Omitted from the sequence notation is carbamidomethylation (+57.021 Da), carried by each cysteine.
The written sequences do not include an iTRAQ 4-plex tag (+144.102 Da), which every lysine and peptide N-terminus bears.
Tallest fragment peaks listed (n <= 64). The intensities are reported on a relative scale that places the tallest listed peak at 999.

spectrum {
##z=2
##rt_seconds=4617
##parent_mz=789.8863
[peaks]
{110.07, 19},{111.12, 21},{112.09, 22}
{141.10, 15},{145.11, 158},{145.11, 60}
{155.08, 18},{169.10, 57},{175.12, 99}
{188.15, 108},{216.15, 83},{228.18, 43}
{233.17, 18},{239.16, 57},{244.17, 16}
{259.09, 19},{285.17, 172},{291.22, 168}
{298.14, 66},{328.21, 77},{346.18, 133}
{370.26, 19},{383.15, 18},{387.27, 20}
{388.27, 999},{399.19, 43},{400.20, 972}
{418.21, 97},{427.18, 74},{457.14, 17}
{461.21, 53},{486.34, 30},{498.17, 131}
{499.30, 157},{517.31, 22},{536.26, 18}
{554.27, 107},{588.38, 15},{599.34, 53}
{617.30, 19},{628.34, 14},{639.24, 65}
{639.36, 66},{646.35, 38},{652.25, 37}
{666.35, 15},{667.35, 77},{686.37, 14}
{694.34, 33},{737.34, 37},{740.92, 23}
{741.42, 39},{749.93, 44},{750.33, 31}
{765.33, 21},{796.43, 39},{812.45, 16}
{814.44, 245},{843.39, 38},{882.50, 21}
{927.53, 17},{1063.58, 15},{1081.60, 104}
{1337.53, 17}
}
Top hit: AS(ph)DPGLPAEEPK
Confidence: 0.99
Alternatives: none
Theoretical neutral mass: 1577.7582 Da
Matched intensity: 75%
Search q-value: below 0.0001
Protein: Multifunctional protein CAD (Cad, B2RQC6)
Annotated peaks: {"internal-PA-28": 141.10, "cleaved tag": 145.11, "internal-PG": 155.08, "internal-PA": 169.10, "a1": 188.15, "b1": 216.15, "internal-EE": 259.09, "b2-98": 285.17, "y1": 291.22, "internal-PAE": 298.14, "y2-18": 370.26, "b2": 383.15, "y2": 388.27, "b3-98": 400.20, "internal-PAEE": 427.18, "b3": 498.17, "y3-18": 499.30, "y3": 517.31, "b5-98": 554.27, "y4-18": 628.34, "y4": 646.35, "b5": 652.25, "b6-98": 667.35, "a6": 737.34, "b6": 765.33, "y6-18": 796.43, "y6": 814.44, "y7": 927.53, "y9-18": 1063.58, "y9": 1081.60}

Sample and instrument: This one is from Mus musculus. The digest was prepared with trypsin. Spectrometer: Q Exactive.